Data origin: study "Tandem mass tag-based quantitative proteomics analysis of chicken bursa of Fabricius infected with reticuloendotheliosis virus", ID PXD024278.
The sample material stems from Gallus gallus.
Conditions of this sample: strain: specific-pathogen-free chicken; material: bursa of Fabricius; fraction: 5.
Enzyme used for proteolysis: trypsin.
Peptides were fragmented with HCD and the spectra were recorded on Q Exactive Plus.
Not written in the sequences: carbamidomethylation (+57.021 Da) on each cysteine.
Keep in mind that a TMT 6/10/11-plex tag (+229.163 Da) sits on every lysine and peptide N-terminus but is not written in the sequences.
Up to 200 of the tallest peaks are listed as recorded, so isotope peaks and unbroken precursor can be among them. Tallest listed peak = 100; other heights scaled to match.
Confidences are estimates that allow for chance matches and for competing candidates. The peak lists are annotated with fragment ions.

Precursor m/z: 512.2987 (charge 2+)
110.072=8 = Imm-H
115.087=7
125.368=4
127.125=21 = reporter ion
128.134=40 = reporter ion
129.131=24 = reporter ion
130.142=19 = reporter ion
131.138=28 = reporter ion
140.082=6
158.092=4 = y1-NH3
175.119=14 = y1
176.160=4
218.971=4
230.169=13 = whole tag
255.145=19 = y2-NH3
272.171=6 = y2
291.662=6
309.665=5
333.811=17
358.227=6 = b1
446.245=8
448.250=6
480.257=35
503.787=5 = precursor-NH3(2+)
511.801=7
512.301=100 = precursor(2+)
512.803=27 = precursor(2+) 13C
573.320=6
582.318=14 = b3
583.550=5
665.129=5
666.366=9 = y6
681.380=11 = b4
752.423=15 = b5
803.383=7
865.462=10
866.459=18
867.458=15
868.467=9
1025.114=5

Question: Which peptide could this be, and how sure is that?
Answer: QSHVAPR (almost certain, 98%)

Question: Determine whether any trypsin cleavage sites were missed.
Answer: No missed cleavages.